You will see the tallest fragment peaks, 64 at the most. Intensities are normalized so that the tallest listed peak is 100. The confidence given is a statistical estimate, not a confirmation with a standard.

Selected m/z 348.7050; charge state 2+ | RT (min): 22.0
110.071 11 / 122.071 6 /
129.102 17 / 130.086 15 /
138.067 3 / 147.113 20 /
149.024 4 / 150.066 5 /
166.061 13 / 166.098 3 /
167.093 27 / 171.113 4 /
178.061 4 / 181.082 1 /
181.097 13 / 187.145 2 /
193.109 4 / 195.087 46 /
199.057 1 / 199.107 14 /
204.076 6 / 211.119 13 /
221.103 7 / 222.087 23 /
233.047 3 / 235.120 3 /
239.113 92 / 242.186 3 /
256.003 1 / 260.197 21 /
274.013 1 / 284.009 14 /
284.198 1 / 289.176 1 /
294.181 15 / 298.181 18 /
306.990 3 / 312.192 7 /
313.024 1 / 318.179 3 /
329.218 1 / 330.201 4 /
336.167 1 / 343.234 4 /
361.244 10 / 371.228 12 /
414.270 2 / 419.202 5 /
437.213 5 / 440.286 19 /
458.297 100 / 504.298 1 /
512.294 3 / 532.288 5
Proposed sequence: THPTIK
Reliability: firm
Also possible: n/a
Precursor error: -1.7 ppm
Explained intensity: 68%
Protein: Transcription factor p65 (RELA, Q04206)
Peak labels: 147.113 -> y1, 260.197 -> y2, 361.244 -> y3, 458.297 -> y4, 298.181 -> y5^2, 239.113 -> b2, 336.167 -> b3, 437.213 -> b4, 129.102 -> y1-18, 130.086 -> y1-17, 242.186 -> y2-18, 343.234 -> y3-18, 440.286 -> y4-18, 289.176 -> y5-18^2, 221.103 -> b2-18, 419.202 -> b4-18, 532.288 -> b5-18, 211.119 -> a2, 171.113 -> int(PT-28), 181.097 -> int(PT-18), 199.107 -> int(PT), 235.120 -> int(HP), 294.181 -> int(PTI-18), 312.192 -> int(PTI), 110.071 -> imm(H)

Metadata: The sample under study is from Homo sapiens. Digested with trypsin. Fragmentation = HCD.